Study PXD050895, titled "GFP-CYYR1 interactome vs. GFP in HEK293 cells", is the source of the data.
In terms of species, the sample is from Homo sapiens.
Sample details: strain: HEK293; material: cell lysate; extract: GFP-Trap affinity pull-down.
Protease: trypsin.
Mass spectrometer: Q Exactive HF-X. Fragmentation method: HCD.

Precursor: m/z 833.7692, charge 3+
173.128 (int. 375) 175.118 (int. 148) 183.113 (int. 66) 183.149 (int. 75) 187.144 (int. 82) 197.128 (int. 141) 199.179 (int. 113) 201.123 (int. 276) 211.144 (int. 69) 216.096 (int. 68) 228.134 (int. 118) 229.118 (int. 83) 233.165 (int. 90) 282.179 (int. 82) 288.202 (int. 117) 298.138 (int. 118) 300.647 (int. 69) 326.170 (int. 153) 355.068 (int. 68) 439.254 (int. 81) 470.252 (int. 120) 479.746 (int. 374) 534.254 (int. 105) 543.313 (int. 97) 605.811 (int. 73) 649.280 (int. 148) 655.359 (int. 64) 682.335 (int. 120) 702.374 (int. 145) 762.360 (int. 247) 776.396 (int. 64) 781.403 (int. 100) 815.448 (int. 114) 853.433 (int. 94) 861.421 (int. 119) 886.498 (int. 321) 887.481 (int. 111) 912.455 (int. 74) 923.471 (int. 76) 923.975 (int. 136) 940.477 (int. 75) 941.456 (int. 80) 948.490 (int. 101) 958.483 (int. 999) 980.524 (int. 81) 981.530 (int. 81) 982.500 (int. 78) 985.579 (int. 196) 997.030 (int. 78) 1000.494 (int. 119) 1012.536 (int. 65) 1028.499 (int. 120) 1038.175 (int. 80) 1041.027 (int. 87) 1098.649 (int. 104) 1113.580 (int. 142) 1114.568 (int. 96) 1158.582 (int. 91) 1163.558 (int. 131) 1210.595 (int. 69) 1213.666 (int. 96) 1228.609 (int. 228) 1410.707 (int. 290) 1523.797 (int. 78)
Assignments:
m/z 958.48: y9
m/z 173.13: a2
m/z 479.75: y9++
m/z 1410.71: b13-H2O
m/z 201.12: b2
m/z 762.36: y7
m/z 1228.61: b11
m/z 649.28: y6
m/z 1113.58: b10
m/z 197.13: int(PV)
m/z 923.98: y17-NH3++ iso1
m/z 861.42: y8
m/z 1000.49: b9
m/z 534.25: y5
m/z 853.43: b8
m/z 1158.58: y11
m/z 1041.03: b19++
m/z 229.12: int(LD)
m/z 941.46: y9-NH3
m/z 1523.80: b14-H2O
m/z 982.50: b9-H2O
m/z 923.47: y17-NH3++
m/z 940.48: y9-H2O
m/z 605.81: b11-H2O++
m/z 1210.60: b11-H2O
m/z 216.10: int(QS)
m/z 183.11: b2-H2O
Match: TVSLVHESFLDLSLPVLDDQSGK - 99%
Modifications: none
Elemental formula: C111H179N27O38
Error: -1.9 ppm
Bond coverage: 12 of 22
Source protein: Ubiquitin carboxyl-terminal hydrolase 16 (USP16, Q9Y5T5)
Protein positions: 374-396
Order taken from the database: T1-V2, S3-S8, S13-L14, Q20-K23
Likely co-fragmented peptide: AGDPLDLVALAEQVQK, 2+, precursor 833.95. Ions: b7 682.34, y6 702.37, b8 781.40, y11 1213.67